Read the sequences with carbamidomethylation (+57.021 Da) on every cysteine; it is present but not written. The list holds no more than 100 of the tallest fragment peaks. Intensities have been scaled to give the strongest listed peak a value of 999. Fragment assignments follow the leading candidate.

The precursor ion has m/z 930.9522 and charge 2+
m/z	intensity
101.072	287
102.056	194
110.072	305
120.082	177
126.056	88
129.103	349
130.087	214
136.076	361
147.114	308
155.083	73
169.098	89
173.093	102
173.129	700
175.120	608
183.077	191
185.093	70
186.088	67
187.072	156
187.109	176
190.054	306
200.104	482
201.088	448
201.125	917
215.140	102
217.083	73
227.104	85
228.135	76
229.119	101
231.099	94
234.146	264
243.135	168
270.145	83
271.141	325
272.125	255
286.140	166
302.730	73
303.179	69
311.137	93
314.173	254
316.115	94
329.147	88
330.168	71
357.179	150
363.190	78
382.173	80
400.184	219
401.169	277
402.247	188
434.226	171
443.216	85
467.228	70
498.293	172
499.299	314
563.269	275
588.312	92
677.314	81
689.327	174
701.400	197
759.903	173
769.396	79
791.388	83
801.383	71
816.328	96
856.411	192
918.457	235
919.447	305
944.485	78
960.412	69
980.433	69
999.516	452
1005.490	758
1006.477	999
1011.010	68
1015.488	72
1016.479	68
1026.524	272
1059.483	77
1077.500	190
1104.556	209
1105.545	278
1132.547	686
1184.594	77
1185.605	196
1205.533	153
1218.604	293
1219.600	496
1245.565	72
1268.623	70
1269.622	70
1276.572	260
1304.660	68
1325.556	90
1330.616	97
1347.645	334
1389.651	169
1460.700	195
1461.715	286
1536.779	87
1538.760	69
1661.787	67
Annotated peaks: 101.072: imm(Q) | 102.056: imm(E) | 129.103: y1-H2O | 130.087: y1-NH3 | 147.114: y1 | 183.077: b2-NH3 | 200.104: b2 | 234.146: y2 | 271.141: b3 | 314.173: int(AEL) | 357.179: int(LNE) | 363.190: y3 | 382.173: b4-H2O | 400.184: b4 | 434.226: y4 | 443.216: int(AELE) | 563.269: y5 | 677.314: y6 | 856.411: b8 | 918.457: y9 | 1005.490: y10 | 1104.556: y11 | 1184.594: b12 | 1330.616: y13-H2O | 1461.715: y14 | 1661.787: y16
ID: AQAELEN(deam)VSGALNEAESK
Confidence: 98%
Not ruled out: none close
Formula: C76H125N21O33 | Calculated monoisotopic mass: 1859.8749 Da | Explained intensity: 29% | Backbone bonds with an ion: 12 of 17 | Species: Homo sapiens | Neutral mass: 1859.890 Da
Likely co-fragmented peptide: EAQAALAEAQEDLESER (2+), giving 175.120: y1 | 201.088: b2 | 329.147: b3 | 1205.533: y10 | 1276.572: y11 | 1389.651: y12 | 1460.700: y13

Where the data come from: The material is from Homo sapiens. Sample conditions: material: saliva; clinical group: healthy; fraction: 1. Peptides were generated by digestion with trypsin. Which fragmentation method? HCD.